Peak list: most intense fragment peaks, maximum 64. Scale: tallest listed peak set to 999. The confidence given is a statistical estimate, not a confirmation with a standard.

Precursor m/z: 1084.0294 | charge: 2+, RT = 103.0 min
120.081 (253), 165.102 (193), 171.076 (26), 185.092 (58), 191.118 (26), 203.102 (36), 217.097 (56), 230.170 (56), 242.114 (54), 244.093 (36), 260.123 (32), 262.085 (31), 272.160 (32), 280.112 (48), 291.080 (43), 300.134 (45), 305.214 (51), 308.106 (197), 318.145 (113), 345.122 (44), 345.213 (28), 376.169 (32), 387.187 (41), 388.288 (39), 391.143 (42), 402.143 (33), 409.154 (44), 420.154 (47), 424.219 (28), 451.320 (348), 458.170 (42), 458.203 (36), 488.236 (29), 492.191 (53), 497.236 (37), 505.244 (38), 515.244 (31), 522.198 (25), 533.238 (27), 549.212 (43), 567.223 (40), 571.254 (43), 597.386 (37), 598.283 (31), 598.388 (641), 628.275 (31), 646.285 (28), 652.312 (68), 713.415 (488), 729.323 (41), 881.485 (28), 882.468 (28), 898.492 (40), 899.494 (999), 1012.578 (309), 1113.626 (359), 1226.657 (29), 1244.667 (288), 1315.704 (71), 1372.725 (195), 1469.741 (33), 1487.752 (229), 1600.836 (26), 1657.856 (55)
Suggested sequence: FC(cam)TTGIDGAMTIWDFK(tmtpro)
Confidence: 0.99
Lower-ranked matches: none close
Mods: carbamidomethylation on C2 and a TMTpro tag on K16 | Chemical formula: C92[13C]7H148N20[15N]2O28S2 | Monoisotopic mass: 2166.0450 Da | Bonds covered: 14 of 15 | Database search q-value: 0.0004 | Source protein: Actin-related protein 2/3 complex subunit 1A (Arpc1a, Q99PD4) | Precursor neutral mass: 2166.044 Da
Assigned peaks:
120.081 253 imm. F
165.102 193 unknown
171.076 26 unknown
185.092 58 int TT-H2O
191.118 26 unknown
203.102 36 int TT
217.097 56 unknown
230.170 56 unknown
242.114 54 int TTG-H2O
244.093 36 int DGA
260.123 32 int TTG
262.085 31 int C(cam)T
272.160 32 int TGI
280.112 48 a2
291.080 43 unknown
300.134 45 unknown
305.214 51 cleaved tag
308.106 197 b2
318.145 113 unknown
345.122 44 unknown
345.213 28 unknown
376.169 32 unknown
387.187 41 int TGID
388.288 39 unknown
391.143 42 b3-H2O
402.143 33 unknown
409.154 44 b3
420.154 47 int C(cam)TTG
424.219 28 unknown
451.320 348 y1
458.170 42 unknown
458.203 36 unknown
488.236 29 unknown
492.191 53 b4-H2O
497.236 37 unknown
505.244 38 unknown
515.244 31 unknown
522.198 25 unknown
533.238 27 unknown
549.212 43 b5-H2O
567.223 40 b5
571.254 43 unknown
597.386 37 unknown
598.283 31 unknown
598.388 641 y2
628.275 31 unknown
646.285 28 unknown
652.312 68 unknown
713.415 488 y3
729.323 41 unknown
881.485 28 y4-H2O
882.468 28 y4-NH3
898.492 40 unknown
899.494 999 y4
1012.578 309 y5
1113.626 359 y6
1226.657 29 y7-H2O
1244.667 288 y7
1315.704 71 y8
1372.725 195 y9
1469.741 33 y10-H2O
1487.752 229 y10
1600.836 26 y11
1657.856 55 y12

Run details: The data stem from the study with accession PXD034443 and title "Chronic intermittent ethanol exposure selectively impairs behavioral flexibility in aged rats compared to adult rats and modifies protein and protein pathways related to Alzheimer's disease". Taxonomy: Rattus norvegicus. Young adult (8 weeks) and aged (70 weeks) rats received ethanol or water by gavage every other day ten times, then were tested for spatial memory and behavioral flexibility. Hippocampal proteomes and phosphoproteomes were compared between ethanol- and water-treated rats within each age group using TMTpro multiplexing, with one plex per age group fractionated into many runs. Experimental condition: material: hippocampus; time: young adult (8 weeks old at start); tmt mix: ethanol gavage and water gavage rats; fraction: 4. Enzyme used for proteolysis: trypsin. Data were collected on Q Exactive HF.